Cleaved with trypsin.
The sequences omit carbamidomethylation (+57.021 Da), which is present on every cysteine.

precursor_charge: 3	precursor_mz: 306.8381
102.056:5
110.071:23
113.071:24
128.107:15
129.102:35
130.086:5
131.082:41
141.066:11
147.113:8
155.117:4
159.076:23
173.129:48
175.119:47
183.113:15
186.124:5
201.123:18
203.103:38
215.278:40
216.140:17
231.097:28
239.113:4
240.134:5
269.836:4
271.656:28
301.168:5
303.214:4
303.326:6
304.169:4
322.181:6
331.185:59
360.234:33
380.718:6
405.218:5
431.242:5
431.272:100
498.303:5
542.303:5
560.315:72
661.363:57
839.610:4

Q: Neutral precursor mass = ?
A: The value is 917.492 Da, the product of (m/z − 1.00728) and 3.

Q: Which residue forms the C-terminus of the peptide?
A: Residue: arginine (R).

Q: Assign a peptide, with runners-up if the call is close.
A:
1. GTVTEAGKR (confidence 0.99)

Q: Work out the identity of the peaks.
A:
- 102.06: immonium E
- 131.08: a2
- 141.07: b2-H2O
- 159.08: b2
- 173.13: internal TV-CO
- 175.12: y1
- 183.11: internal TV-H2O
- 186.12: internal GK
- 201.12: internal TV
- 203.10: internal TE-CO
- 216.14: y4 2+
- 231.10: internal TE
- 240.13: b3-H2O
- 271.66: y5-H2O 2+
- 303.21: y2
- 322.18: y6-H2O 2+
- 331.19: y6 2+
- 360.23: y3
- 380.72: y7 2+
- 431.24: y8 2+
- 431.27: y4
- 542.30: y5-H2O
- 560.32: y5
- 661.36: y6

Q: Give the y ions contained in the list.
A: y1, y2, y3, y4, y5, y6, y7 and y8.

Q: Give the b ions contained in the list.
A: b2.

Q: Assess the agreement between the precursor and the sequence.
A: That is an error of -0.6 ppm, since the calculated m/z is 306.8383.